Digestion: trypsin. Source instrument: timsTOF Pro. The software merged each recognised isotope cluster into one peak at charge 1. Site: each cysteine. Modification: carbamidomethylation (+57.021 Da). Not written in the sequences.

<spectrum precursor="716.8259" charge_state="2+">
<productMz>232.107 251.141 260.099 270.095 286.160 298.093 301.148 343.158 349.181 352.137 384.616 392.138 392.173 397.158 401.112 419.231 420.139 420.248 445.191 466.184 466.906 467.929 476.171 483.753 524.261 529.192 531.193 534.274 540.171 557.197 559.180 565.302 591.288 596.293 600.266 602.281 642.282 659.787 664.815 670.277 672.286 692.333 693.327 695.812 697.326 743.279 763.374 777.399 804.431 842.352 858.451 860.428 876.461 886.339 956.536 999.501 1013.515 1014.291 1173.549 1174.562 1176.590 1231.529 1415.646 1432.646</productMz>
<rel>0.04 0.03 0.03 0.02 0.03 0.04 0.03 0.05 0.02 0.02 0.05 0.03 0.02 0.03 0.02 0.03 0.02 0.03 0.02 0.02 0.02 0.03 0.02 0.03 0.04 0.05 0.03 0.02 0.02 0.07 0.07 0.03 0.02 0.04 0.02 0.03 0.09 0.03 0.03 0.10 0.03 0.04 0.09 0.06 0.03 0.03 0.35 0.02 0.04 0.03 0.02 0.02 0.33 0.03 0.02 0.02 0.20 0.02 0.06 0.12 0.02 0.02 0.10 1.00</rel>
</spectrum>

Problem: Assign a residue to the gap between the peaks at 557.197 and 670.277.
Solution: The spacing comes out at 113.080. That corresponds to leucine or isoleucine (L/I), residue mass 113.084.

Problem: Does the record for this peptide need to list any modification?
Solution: None.

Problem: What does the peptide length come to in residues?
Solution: It contains 12 residues.

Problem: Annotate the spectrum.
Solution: {"534.274": "y(4)", "591.288": "y(5) +G", "692.333": "y(6) +T", "763.374": "y(7) +A", "876.461": "y(8) +L", "1013.515": "y(9) +H", "1173.549": "y(10) +C", "420.139": "b(3) +CVC", "557.197": "b(4) +H", "670.277": "b(5) +L", "842.352": "b(7) +AT", "858.451": "y(8)-H2O", "392.138": "a(3)", "642.282": "a(5)", "1432.646": "prec"}

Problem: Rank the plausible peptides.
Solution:
#1 CVCHLATGDMLR	very high, 99%

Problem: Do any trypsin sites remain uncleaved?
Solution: Missed sites: 0.

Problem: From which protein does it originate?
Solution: Adenylate kinase 2, mitochondrial (Ak2, Q9WTP6), residues 40 to 51.

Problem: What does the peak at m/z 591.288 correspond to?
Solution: m/z 591.288 is labelled y(5), which refers to the last 5 residues (GDMLR), charge 1+.

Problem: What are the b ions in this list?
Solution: b3, b4, b5 and b7.